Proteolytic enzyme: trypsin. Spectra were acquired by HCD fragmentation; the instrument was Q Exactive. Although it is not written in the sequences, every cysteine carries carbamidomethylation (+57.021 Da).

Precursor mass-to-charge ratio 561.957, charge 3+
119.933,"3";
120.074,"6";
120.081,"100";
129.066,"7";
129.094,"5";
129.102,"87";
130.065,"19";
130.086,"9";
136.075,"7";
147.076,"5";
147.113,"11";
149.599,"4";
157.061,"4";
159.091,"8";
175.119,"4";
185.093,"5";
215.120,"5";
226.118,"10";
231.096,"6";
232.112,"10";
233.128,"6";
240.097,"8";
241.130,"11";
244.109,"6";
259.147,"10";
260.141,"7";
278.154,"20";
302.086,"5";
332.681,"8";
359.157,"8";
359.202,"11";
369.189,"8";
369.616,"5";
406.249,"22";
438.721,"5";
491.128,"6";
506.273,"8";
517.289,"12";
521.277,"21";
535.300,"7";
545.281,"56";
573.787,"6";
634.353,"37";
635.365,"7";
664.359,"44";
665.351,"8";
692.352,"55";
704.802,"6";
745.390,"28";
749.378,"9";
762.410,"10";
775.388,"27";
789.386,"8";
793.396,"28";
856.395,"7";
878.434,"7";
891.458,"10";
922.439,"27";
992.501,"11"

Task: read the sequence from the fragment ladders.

Charge 3+ and m/z 561.957 put the neutral mass of the precursor at 1682.849 Da.

From a start of water plus a proton (19.018), the y ions read from the C-terminal end:
y1 147.113: +128.095 = K
y2 278.154: +131.041 = M
y3 406.249: +128.095 = K
y4 521.277: +115.028 = D
y5 634.353: +113.076 = L/I
y6 762.410: +128.057 = Q
y7 891.458: +129.048 = E
y8 992.501: +101.043 = T
MH+ minus the last y ion: 691.36 = an unresolved gap

b ladder, starting at 1.007 for a proton, read from the N-terminus:
b 359.202: +358.195 = an unresolved gap
b 545.281: +186.079 = W
b 692.352: +147.071 = F
b 793.396: +101.044 = T
b 922.439: +129.043 = E

The steps fix <gap 358.195>WFTEQLDKMK, where a mass stands for residues that they leave open. Mass does not tell L from I, so L stands for either.

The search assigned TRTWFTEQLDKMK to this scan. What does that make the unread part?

358.195: TRT, 358.196 by calculation
Whole peptide: calculated 1682.845 Da, measured 1682.849.

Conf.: 99%
Explained peaks:
Imm-F: 120.08
y1-H2O: 129.10
b4: 545.28
b5: 692.35
a5: 664.36
y5: 634.35
b6: 793.40
y6-NH3: 745.39
b7: 922.44
b6-H2O: 775.39
y3: 406.25
y4: 521.28
y2: 278.15
a4: 517.29
y1: 147.11
b2-NH3: 241.13
y8: 992.50
b3: 359.20
y7: 891.46
y6: 762.41
y1-NH3: 130.09
internal TEQ: 359.16
Imm-W: 159.09
y2-H2O: 260.14
internal TE: 231.10
b9-NH3²⁺: 573.79